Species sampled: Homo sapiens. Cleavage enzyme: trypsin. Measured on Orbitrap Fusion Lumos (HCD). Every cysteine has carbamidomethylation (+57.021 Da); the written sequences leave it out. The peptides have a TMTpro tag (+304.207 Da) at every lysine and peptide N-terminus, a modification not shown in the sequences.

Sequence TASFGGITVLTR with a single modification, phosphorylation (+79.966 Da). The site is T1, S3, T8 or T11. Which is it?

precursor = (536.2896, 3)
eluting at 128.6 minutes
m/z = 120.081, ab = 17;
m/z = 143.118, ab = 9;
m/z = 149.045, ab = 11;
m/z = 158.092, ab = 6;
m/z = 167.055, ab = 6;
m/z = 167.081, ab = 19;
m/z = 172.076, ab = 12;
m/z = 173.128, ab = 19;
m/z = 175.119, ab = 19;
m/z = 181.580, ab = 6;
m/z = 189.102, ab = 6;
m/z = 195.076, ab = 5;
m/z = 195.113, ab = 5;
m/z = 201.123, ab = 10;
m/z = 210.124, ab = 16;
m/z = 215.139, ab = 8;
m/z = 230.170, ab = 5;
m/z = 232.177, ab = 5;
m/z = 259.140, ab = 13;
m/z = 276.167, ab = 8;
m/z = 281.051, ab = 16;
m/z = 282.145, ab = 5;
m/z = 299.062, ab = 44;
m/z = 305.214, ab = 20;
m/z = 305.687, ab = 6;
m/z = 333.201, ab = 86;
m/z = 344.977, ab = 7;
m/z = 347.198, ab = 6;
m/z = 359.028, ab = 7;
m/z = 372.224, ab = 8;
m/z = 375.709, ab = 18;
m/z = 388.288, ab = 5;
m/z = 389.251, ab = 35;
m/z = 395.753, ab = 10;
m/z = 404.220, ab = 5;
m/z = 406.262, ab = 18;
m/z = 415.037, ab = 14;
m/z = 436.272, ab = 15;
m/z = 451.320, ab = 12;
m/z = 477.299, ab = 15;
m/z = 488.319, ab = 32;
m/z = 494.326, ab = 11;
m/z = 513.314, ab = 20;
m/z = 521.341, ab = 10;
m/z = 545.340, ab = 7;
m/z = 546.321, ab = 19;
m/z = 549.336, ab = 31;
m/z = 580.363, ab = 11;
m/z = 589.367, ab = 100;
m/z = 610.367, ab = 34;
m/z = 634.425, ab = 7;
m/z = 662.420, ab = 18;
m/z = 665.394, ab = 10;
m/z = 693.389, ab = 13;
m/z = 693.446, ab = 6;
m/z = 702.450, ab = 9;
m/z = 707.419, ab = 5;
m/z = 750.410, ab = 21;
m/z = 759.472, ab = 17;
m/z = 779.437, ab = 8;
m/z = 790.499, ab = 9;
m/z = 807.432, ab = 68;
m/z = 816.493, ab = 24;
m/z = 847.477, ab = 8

The modification is on S3: TAS[Phospho]FGGITVLTR. Modification at S3 explains b(1)+ at 406.262 and b(2)+ at 477.299; modification at T1 does not. What is seen for y(5)+ at 589.367, y(7)+ at 759.472 and y(8)+ at 816.493 fits S3 and does not fit T8. The fragment evidence, y(3)+ at 389.251, y(4)+ at 488.319 and y(5)+ at 589.367, agrees with S3 but not with T11.

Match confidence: 99%
Assignments: 589.367 (y(5)+); 807.432 (b(6)-H3PO4+); 389.251 (y(3)+); 488.319 (y(4)+); 816.493 (y(8)+); 750.410 (b(5)-H3PO4+); 305.214 (cleaved tag); 546.321 (b(3)-H3PO4+); 175.119 (y(1)+); 173.128 (int(TV-CO)); 406.262 (b(1)+); 120.081 (immonium F); 759.472 (y(7)+); 477.299 (b(2)+); 693.389 (b(4)-H3PO4+); 259.140 (y(2)-NH3+); 201.123 (int(TV)); 702.450 (y(6)+); 215.139 (int(IT)); 276.167 (y(2)+); 372.224 (y(3)-NH3+); 158.092 (y(1)-NH3+)